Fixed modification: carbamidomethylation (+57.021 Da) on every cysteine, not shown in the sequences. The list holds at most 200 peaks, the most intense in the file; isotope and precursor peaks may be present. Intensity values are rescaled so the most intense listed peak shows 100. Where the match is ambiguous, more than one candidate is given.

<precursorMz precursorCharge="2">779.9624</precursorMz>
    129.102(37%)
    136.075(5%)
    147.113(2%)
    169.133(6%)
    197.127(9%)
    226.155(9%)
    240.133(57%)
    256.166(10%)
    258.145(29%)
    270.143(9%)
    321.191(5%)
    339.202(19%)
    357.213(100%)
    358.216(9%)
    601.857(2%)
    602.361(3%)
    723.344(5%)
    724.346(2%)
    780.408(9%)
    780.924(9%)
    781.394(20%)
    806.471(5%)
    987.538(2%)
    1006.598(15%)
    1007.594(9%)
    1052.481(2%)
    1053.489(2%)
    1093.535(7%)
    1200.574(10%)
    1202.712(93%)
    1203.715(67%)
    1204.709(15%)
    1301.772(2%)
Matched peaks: 147.113 -> y(1)+ +K; 806.471 -> y(7)+; 1006.598 -> y(9)+ +SI; 1202.712 -> y(11)+ +PV; 601.857 -> y(11)++; 1301.772 -> y(12)+ +V; 258.145 -> b(2)+ +EK; 357.213 -> b(3)+ +V; 129.102 -> y(1)-H2O+; 240.133 -> b(2)-H2O+; 339.202 -> b(3)-H2O+; 169.133 -> int VP-CO; 197.127 -> int VP; 136.075 -> imm Y; 358.216 -> b(3)+ isotope; 602.361 -> y(11)++ isotope; 1007.594 -> y(9)+ isotope; 1203.715 -> y(11)+ isotope; 1204.709 -> y(11)+ 2nd isotope
Candidate sequences: {"EKVPVSIYLVNGIK": "probable, 90%"}
Mods: none
Chemical formula: C73H123N17O20
Theoretical neutral mass: 1557.9130 Da
Precursor error: -1.8 ppm
Matched intensity: 83%
Protein match: RNA-binding protein Hfq (hfq, Q88DD3)
Observed mass: 1557.910 Da
Stretches of unproven order: E1-K2, P4-V5, S6-I7, Y8-I13

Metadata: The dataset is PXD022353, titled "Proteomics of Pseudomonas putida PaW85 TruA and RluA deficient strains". The material is from Pseudomonas putida KT2440. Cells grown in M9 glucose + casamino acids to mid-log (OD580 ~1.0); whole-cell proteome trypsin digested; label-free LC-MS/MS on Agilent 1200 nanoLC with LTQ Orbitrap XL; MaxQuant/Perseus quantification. Sample conditions: strain: PaW85 (KT2440 isogenic); material: whole cells; genotype: truA deletion; medium: M9 glucose + casamino acids; time: mid-log phase. Proteolysis: trypsin. Source instrument: LTQ Orbitrap XL.